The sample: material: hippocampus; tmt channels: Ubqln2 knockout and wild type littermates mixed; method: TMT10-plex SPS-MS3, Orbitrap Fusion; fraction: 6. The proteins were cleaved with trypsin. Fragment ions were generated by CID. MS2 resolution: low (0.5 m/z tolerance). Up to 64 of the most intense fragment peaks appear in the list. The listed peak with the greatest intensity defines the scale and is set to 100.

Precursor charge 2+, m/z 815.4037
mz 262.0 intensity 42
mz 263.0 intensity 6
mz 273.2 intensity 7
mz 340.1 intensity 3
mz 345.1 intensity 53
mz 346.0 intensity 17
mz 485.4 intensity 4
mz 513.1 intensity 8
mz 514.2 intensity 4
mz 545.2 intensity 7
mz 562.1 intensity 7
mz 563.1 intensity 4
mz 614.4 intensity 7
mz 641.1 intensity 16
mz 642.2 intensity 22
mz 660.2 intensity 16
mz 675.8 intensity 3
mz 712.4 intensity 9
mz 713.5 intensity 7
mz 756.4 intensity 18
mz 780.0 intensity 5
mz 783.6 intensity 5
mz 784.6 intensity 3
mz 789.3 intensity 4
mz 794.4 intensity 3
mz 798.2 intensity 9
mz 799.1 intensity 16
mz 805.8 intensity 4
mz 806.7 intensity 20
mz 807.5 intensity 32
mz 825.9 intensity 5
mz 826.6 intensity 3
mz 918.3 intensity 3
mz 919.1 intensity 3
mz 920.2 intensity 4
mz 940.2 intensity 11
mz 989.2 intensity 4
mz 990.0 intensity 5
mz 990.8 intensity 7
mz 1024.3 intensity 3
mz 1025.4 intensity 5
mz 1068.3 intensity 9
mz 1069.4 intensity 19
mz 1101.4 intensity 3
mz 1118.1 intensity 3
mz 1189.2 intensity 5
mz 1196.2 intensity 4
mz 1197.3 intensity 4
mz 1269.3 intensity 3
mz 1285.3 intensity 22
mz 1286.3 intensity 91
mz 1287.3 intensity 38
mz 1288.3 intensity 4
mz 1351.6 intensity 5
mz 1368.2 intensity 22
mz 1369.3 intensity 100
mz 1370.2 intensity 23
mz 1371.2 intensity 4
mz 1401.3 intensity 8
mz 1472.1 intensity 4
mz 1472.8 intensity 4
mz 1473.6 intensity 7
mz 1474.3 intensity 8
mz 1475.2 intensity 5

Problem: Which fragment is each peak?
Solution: y(2) (262.0), b(1) (345.1), b(3) (513.1), y(5)-NH3 (545.2), y(5) (562.1), b(4) (641.1), b(5) (712.4), y(8) (918.3), y(9) (989.2), b(8) (1068.3), y(12) (1285.3)

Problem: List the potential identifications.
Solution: [TMT6plex]-DPAQALNEQGDSR
Confidence in the match: 0.99

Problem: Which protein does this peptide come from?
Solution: WD repeat and FYVE domain-containing protein 3 (Wdfy3, Q6VNB8, Mus musculus), residues 522 to 534.

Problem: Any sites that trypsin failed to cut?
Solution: No.